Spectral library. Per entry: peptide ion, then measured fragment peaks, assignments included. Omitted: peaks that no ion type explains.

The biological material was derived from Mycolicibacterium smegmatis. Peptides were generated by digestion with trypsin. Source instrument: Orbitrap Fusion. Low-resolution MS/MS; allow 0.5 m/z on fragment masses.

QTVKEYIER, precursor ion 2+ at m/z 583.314
574.59  100 <precursor-H2O 2+>; 709.40  54 <y(5)>; 837.61  43 <y(6)>; 175.16  38 <y(1)>; 580.31  33 <y(4)>
936.59  26 <y(7)>; 212.16  22 <b(2)-H2O>; 419.41  20 <y(6) 2+>; 838.58  12 <y(6) isotope>; 710.39  12 <y(5) isotope>
691.43  11 <y(5)-H2O>; 569.35  10 <b(5)-NH3>; 304.27  9 <y(2)>; 417.28  9 <y(3)>; 230.18  9 <b(2)>
937.59  8 <y(7) isotope>; 202.25  6 <a(2)>; 692.27  6 <y(5)-H2O isotope>; 311.26  6 <b(3)-H2O>; 1037.75  5 <y(8)>
329.13  5 <b(3)>; 519.59  5 <y(8) 2+>; 287.09  5 <y(2)-NH3>; 468.72  4 <y(7) 2+>
Confidence in the match: very high, 99%

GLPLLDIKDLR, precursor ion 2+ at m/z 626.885
288.19  100 <y(2)>; 542.01  76 <y(9) 2+>; 872.60  55 <y(7)>; 759.43  47 <y(6)>; 143.13  37 <a(2)>
175.12  34 <y(1)>; 873.57  27 <y(7) isotope>; 1082.72  26 <y(9)>; 985.58  24 <y(8)>; 171.16  19 <b(2)>
268.18  18 <b(3)>; 436.89  18 <y(7) 2+>; 531.28  18 <y(4)>; 760.45  14 <y(6) isotope>; 403.12  14 <y(3)>
986.43  14 <y(8) isotope>
Confidence in the match: very high, 99%

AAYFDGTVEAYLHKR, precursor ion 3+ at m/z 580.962
136.07  100 <Imm-Y>; 787.48  29 <y(6)>; 916.56  26 <y(7)>; 587.55  22 <y(10) 2+>; 716.43  21 <y(5)>
645.03  19 <y(11) 2+>; 718.55  19 <y(12) 2+>; 917.54  14 <y(7) isotope>; 1015.59  12 <y(8)>; 553.43  12 <y(4)>
440.19  12 <y(3)>; 1288.66  11 <y(11)>; 717.35  9 <y(5) isotope>; 303.15  8 <y(2)>; 175.11  8 <y(1)>
788.49  8 <y(6) isotope>; 143.05  8 <b(2)>; 306.18  7 <b(3)>; 635.77  7 <y(11)-H2O 2+>; 709.61  7 <y(12)-H2O 2+>
559.06  7 <y(9) 2+>; 120.20  5 <Imm-F>; 394.44  5 <y(6) 2+>; 1016.55  5 <y(8) isotope>; 441.29  5 <y(3) isotope>
1173.65  4 <y(10)>; 459.00  4 <y(7) 2+>
Confidence in the match: very high, 99%

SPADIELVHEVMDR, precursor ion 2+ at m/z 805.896
371.15  100 <b(4)>; 175.16  84 <y(1)>; 786.33  79 <y(6)>; 185.18  76 <b(2)>; 157.13  63 <a(2)>
885.43  62 <y(7)>; 1127.57  55 <y(9)>; 998.56  54 <y(8)>; 272.14  48 <y(2)-H2O>; 520.20  39 <y(4)>
787.35  35 <y(6) isotope>; 456.20  35 <a(5)>; 886.32  34 <y(7) isotope>; 1110.55  32 <y(9)-NH3>; 256.15  32 <b(3)>
Confidence in the match: very high, 99%

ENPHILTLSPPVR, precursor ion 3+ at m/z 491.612
468.31  100 <y(4)>; 234.89  86 <y(4) 2+>; 371.24  62 <y(3)>; 175.11  49 <y(1)>; 555.37  49 <y(5)>
769.47  41 <y(7)>; 460.16  29 <b(4)-H2O or b(8) 2+>; 469.25  29 <y(4) isotope>; 787.37  28 <b(7)-H2O>; 591.20  25 <b(5)>
556.40  22 <y(5) isotope>; 478.21  20 <b(4)>; 372.15  20 <y(3) isotope>; 573.29  19 <b(5)-H2O>; 668.42  18 <y(6)>
686.38  16 <b(6)-H2O>; 450.31  15 <y(4)-H2O>; 226.08  13 <b(2)-H2O>
Confidence in the match: very high, 99%